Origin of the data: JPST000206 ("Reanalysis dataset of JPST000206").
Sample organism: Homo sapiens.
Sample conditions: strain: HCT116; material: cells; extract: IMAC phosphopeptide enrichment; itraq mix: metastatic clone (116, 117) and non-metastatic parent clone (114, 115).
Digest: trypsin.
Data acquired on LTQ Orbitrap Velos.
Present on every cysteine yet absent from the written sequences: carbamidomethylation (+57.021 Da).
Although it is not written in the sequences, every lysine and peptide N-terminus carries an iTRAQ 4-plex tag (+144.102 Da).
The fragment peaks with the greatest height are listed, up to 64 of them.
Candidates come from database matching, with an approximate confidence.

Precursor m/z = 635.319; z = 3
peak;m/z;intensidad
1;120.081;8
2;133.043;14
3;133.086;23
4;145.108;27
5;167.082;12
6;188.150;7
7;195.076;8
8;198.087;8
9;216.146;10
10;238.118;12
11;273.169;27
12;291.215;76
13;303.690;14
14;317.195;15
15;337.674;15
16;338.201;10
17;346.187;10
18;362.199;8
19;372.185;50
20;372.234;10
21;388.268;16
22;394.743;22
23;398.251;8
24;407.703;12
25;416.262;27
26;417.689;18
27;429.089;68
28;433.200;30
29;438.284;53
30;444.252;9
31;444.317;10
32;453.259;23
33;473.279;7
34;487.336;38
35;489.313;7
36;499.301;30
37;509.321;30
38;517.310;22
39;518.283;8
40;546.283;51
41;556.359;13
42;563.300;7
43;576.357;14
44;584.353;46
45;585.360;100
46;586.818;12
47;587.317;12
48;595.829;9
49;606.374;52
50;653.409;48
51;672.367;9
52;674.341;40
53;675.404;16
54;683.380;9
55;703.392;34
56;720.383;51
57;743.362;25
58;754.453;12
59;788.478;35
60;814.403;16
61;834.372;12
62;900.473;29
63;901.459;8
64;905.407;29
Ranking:
  GCALQCAILS[+79.9663]PAFK 0.98
PTMs: phosphorylation on S10 | Formula: C75[13C]6H135N20[15N]2O24PS2 | Calculated mass: 1902.9341 Da | Matched intensity: 34% | Bond coverage: 9 of 13
Annotation: 120.081 imm(F), 133.043 imm(C(cam)), 145.108 tag ion, 291.215 y1, 303.690 y4++, 338.201 y5-H3PO4++, 394.743 y6-H3PO4++, 433.200 b3, 438.284 y2, 509.321 y3, 546.283 b4, 606.374 y4, 674.341 b5, 788.478 y6-H3PO4, 834.372 b6, 905.407 b7